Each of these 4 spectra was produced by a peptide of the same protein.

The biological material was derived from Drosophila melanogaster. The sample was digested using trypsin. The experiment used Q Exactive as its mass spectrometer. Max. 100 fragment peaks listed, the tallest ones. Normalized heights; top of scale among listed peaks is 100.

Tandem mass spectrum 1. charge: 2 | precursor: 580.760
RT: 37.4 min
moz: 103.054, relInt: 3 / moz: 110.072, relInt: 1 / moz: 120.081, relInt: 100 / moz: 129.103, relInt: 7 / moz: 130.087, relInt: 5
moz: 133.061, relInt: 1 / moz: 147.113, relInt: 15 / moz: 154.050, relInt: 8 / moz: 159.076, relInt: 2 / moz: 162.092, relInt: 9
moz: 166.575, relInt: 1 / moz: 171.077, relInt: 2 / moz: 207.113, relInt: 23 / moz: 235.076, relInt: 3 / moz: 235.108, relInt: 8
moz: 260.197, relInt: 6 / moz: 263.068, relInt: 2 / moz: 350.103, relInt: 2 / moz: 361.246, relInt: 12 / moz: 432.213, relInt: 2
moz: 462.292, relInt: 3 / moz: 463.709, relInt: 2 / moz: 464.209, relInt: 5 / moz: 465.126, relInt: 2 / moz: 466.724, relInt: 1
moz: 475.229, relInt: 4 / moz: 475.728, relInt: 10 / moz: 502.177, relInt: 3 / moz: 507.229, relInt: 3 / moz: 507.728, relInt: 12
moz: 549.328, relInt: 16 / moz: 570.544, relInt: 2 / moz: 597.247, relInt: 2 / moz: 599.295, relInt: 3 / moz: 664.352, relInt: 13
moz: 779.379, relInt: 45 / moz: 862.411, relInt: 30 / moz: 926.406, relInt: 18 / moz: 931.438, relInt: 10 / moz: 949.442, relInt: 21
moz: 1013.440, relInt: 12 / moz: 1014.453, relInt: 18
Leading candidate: FSM[Oxidation]DDSTTLK
Probability correct: 99%
Peak labels: 147.11 y1 +K; 260.20 y2 +L; 361.25 y3 +T; 462.29 y4 +T; 549.33 y5 +S; 664.35 y6 +D; 779.38 y7 +D; 926.41 y8 +M[Oxidation]; 463.71 y8 2+; 1013.44 y9 +S; 507.23 y9 2+; 235.11 b2 +FS; 129.10 y1-H2O; 130.09 y1-NH3; 862.41 y8-CH4SO; 949.44 y9-CH4SO; 475.23 y9-CH4SO 2+; 207.11 a2; 235.08 int(SM[Oxidation]); 263.07 int(M[Oxidation]D); 350.10 int(SM[Oxidation]D); 465.13 int(SM[Oxidation]DD); 120.08 imm F

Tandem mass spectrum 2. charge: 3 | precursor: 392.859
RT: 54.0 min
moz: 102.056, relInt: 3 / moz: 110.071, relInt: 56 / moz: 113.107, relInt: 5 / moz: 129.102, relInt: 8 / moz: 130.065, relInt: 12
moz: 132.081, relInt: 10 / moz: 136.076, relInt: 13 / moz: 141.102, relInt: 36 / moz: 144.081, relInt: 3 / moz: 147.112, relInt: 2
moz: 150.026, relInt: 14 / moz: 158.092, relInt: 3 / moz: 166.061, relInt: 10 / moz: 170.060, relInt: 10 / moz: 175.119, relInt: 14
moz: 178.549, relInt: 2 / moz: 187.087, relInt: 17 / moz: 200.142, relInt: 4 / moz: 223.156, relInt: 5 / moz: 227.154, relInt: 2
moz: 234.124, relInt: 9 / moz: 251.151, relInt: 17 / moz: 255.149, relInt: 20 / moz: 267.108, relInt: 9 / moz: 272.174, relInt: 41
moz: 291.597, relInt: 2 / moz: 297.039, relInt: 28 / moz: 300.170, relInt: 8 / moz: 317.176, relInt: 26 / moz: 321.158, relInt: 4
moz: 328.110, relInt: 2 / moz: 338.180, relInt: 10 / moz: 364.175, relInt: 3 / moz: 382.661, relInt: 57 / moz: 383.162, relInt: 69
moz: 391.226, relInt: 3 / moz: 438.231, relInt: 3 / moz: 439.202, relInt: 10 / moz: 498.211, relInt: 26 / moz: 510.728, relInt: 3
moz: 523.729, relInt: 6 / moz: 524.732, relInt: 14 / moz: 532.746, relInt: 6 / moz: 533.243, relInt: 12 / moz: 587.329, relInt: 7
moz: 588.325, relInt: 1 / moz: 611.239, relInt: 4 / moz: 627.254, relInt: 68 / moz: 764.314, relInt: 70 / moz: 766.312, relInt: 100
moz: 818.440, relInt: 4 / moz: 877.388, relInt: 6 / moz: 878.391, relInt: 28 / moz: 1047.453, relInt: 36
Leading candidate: LWIHEC[Carbamidomethyl]YR
Probability correct: 98%
Peak labels: 175.12 y1 +R; 338.18 y2 +Y; 498.21 y3 +C[Carbamidomethyl]; 627.25 y4 +E; 764.31 y5 +H; 382.66 y5 2+; 877.39 y6 +I; 439.20 y6 2+; 300.17 b2 +LW; 158.09 y1-NH3; 321.16 y2-NH3; 523.73 y7-NH3 2+; 272.17 a2; 223.16 int(IH-CO); 251.15 int(IH); 267.11 int(HE); 102.06 imm E; 110.07 imm H; 136.08 imm Y

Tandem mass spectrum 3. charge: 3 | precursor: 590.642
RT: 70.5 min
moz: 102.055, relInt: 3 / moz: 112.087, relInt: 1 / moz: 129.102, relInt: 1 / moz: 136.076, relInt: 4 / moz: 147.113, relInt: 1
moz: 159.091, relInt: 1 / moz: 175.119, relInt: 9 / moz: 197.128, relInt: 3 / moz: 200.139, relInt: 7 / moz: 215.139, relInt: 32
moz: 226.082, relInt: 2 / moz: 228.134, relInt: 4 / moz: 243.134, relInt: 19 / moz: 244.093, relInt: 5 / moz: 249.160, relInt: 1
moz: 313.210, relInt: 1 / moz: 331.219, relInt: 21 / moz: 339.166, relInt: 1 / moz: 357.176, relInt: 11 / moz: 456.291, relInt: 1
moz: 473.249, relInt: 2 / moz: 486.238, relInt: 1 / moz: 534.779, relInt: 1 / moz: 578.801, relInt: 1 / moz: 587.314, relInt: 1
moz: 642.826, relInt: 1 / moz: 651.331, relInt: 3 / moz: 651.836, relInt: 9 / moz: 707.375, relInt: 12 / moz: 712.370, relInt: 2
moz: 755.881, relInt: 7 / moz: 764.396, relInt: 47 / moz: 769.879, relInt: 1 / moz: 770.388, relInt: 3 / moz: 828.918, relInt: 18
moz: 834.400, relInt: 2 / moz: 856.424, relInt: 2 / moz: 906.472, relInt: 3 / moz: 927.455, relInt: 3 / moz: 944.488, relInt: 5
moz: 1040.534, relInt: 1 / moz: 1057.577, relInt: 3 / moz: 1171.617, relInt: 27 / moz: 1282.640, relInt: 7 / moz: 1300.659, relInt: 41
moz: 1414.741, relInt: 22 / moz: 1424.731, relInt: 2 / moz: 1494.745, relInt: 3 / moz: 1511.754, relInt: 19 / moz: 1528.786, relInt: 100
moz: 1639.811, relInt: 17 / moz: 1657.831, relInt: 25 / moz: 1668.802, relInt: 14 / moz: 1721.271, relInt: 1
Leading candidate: LENLENLAEQLGDRR
Probability correct: 99%
Peak labels: 175.12 y1 +R; 331.22 y2 +R; 944.49 y8; 1057.58 y9 +L; 1171.62 y10 +N; 1300.66 y11 +E; 707.38 y12 2+ +L; 764.40 y13 2+ +N; 828.92 y14 2+ +E; 243.13 b2 +LE; 357.18 b3 +N; 313.21 y2-H2O; 486.24 y4-NH3; 856.42 y7-NH3; 927.46 y8-NH3; 1282.64 y11-H2O; 755.88 y13-NH3 2+; 1639.81 y14-NH3; 339.17 b3-H2O; 215.14 a2; 200.14 int(NL-CO); 226.08 int(EN-H2O); 228.13 int(NL); 244.09 int(EN); 102.06 imm E; 112.09 imm R-NH3

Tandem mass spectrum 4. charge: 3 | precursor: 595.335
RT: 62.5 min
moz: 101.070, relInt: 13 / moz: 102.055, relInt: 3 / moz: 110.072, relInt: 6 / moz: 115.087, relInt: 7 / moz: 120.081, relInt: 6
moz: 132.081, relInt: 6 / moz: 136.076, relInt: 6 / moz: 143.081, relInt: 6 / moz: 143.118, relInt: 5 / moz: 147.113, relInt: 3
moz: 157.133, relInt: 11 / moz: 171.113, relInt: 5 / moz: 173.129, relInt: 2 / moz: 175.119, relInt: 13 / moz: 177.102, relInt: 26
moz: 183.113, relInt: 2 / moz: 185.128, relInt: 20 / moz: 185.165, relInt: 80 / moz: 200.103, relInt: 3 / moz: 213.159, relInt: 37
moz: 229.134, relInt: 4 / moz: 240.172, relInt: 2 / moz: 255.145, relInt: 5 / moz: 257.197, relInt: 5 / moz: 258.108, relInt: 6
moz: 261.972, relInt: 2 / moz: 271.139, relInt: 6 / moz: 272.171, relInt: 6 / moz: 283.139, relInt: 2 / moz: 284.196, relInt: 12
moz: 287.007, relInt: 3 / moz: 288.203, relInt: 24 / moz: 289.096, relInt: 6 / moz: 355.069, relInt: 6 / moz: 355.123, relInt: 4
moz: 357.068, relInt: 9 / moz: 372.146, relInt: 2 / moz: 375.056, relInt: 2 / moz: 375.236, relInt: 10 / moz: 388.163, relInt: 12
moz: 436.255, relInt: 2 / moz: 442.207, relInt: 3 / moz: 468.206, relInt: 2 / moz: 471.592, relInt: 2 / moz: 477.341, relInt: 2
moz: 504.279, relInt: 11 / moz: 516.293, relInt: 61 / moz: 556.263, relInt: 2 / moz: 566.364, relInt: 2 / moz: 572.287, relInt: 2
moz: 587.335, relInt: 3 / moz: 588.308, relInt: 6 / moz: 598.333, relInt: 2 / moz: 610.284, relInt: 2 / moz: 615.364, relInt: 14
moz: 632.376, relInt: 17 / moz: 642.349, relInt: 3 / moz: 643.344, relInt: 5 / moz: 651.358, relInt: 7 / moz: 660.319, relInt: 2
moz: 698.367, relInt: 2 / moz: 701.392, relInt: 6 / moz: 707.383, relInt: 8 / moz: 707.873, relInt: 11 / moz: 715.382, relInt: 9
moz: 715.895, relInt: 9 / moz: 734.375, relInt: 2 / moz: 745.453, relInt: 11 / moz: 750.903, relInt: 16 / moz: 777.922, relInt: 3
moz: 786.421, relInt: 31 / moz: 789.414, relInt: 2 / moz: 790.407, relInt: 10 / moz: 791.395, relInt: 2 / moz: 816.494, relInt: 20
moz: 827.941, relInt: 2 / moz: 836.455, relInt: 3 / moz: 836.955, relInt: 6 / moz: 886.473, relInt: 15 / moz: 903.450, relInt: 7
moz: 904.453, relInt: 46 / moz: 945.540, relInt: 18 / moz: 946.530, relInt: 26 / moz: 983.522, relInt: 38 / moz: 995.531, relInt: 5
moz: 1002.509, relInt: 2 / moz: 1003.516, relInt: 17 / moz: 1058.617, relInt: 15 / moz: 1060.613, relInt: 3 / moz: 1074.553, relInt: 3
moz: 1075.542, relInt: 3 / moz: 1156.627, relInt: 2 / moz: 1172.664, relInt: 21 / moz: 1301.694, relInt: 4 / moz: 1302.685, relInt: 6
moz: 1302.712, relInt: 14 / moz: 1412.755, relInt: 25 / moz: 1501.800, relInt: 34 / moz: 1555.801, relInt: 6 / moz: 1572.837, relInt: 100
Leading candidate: LVAAQENLEAIKESIR
Probability correct: 99%
Peak labels: 175.12 y1 +R; 288.20 y2 +I; 375.24 y3 +S; 504.28 y4 +E; 632.38 y5 +K; 745.45 y6 +I; 816.49 y7 +A; 945.54 y8 +E; 1058.62 y9 +L; 1172.66 y10 +N; 1301.69 y11 +E; 651.36 y11 2+; 715.38 y12 2+ +Q; 750.90 y13 2+ +A; 786.42 y14 2+ +A; 213.16 b2 +LV; 284.20 b3 +A; 642.35 y11-H2O 2+; 1412.76 y12-NH3; 777.92 y14-NH3 2+; 185.17 a2; 271.14 int(AAQ); 101.07 imm Q; 102.06 imm E

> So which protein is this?
Male fertility factor kl5 (kl-5, Q5LJN5).